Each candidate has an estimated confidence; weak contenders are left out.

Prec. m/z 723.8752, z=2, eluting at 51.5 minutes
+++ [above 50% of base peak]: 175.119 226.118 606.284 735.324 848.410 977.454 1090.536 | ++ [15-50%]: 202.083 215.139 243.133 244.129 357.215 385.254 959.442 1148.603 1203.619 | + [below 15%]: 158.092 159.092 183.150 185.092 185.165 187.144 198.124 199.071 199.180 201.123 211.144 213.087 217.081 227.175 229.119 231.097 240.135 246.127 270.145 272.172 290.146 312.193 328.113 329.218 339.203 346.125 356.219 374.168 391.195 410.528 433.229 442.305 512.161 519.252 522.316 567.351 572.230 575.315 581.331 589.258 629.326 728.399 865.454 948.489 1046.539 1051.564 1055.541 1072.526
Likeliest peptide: GSVILELESQTDR
Reliability: 0.99
Also possible: n/a
Chemical formula: C60H103N17O24 | Theoretical neutral mass: 1445.7362 Da | Precursor error: -0.2 ppm | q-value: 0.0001 | Source protein: Leukotriene A-4 hydrolase (MMYC01_209733, A0A175VQV2) | Protein positions: 36-48 | Species: Madurella mycetomatis | Precursor neutral mass: 1445.736 Da | Order taken from the database: G1-V3
Peak identities:
y8 977.454
y9 1090.536
b3-H2O 226.118
y5 606.284
y7 848.410
y1 175.119
y6 735.324
b3 244.129
internal LE 243.133
b4 357.215
internal LE-CO 215.139
y10 1203.619
y8-H2O 959.442
internal ILE 356.219
b4-H2O 339.203
a4 329.218
y3-NH3 374.168
internal IL 227.175
internal IL-CO 199.180
y9-H2O 1072.526
internal ES 217.081
y2 290.146
y1-NH3 158.092
b6-H2O 581.331
y3 391.195
y4 519.252
y5-NH3 589.258
internal ES-H2O 199.071
Probably co-isolated: SNTEDLSC(cam)LPSVHVEDIPR, charge 3, m/z 723.35; its peaks: b2 202.083, y2 272.172, y3 385.254, y5 629.326, y7 865.454, y10 1148.603

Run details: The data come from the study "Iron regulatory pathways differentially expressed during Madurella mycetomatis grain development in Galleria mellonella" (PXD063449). Organism(s): Madurella mycetomatis. Recorded for this sample: strain: MM55; material: mycelia; treatment: iron limitation; time: 7 days; medium: iron-deplete yeast nitrogen base with glucose and glutamine, pH 6.5; extract: SDS lysate, FASP tryptic digest. The proteins were cleaved with trypsin. Instrument: Q Exactive (fragmentation by HCD).